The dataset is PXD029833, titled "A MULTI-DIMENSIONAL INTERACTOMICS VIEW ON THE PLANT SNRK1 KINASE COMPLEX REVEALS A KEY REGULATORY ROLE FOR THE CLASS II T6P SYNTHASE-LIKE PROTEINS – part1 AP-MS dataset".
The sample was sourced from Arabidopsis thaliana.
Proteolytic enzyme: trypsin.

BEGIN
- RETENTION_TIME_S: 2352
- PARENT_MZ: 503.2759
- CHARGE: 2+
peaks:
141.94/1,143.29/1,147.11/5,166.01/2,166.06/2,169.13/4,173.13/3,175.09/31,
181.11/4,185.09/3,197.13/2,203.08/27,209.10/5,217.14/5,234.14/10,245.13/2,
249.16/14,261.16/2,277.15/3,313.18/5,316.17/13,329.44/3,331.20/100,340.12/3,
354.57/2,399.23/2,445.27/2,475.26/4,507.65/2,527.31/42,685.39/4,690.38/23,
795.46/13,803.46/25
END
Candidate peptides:
1) AMLYPVPSK 99%
Mods: none | Molecular formula: C47H76N10O12S | Monoisotopic mass: 1004.5365 Da | Bond coverage: 6 of 8 | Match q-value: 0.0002 | Measured neutral mass: 1004.537 Da | Residues whose order the peaks leave open: A1-M2, P5-V6
What each peak is: y1 (147.11) | int. PV-CO (169.13) | a2 (175.09) | int. PS (185.09) | int. PV (197.13) | b2 (203.08) | int. ML-CO (217.14) | y2 (234.14) | int. ML (245.13) | int. LY-CO (249.16) | int. LY (277.15) | y3-H2O (313.18) | b3 (316.17) | y3 (331.20) | y5 (527.31) | y6 (690.38) | y7 (803.46)